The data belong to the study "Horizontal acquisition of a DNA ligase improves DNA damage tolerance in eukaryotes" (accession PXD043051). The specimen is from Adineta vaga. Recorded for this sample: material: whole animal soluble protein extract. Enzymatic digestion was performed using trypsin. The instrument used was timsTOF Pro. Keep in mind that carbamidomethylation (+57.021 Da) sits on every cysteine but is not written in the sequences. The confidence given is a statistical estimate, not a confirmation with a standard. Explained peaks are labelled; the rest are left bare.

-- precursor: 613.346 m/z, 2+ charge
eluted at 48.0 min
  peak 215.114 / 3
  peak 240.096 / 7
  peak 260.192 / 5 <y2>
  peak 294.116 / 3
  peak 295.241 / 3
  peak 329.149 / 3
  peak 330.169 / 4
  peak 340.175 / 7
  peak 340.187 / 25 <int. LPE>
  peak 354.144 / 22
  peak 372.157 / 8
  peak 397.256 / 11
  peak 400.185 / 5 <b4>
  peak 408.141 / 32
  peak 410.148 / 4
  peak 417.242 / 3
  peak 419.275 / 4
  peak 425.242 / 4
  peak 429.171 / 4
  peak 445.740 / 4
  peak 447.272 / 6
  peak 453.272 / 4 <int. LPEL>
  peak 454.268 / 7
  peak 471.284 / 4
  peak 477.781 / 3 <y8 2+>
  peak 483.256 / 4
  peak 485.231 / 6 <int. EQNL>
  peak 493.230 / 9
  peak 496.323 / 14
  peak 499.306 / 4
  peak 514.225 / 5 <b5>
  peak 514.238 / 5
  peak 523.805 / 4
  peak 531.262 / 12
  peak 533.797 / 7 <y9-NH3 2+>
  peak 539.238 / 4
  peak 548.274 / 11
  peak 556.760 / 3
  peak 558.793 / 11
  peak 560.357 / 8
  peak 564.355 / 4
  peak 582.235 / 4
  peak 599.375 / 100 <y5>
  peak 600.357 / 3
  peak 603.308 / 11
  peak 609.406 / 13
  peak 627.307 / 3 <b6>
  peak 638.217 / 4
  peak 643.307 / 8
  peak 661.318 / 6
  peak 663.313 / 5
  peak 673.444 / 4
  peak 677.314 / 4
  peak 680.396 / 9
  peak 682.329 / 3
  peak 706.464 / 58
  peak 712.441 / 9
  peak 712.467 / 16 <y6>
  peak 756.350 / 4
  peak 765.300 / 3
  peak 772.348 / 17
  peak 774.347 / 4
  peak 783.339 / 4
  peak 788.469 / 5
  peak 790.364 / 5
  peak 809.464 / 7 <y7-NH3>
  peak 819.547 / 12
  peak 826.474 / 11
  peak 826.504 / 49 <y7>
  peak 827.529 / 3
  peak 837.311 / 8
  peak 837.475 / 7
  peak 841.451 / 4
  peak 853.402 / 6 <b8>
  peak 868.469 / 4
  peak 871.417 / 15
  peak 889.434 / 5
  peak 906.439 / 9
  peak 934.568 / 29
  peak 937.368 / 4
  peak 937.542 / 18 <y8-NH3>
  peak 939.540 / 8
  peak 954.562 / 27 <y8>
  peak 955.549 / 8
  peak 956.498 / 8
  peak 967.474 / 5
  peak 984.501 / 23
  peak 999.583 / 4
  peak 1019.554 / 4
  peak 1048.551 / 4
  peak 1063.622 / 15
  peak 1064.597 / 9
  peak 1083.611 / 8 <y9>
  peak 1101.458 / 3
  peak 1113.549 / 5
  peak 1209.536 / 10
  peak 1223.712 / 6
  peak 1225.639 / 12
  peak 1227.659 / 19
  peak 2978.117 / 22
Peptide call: AAEQNLPELLK, 99%
Formula: C54H92N14O18 | Bond coverage: 7 of 10
Likely also present: YEDLPIVHIK (2+), giving y3 (397.26), b3 (408.14), y4 (496.32), y5 (609.41), y6 (706.46), y7 (819.55), y8 (934.57)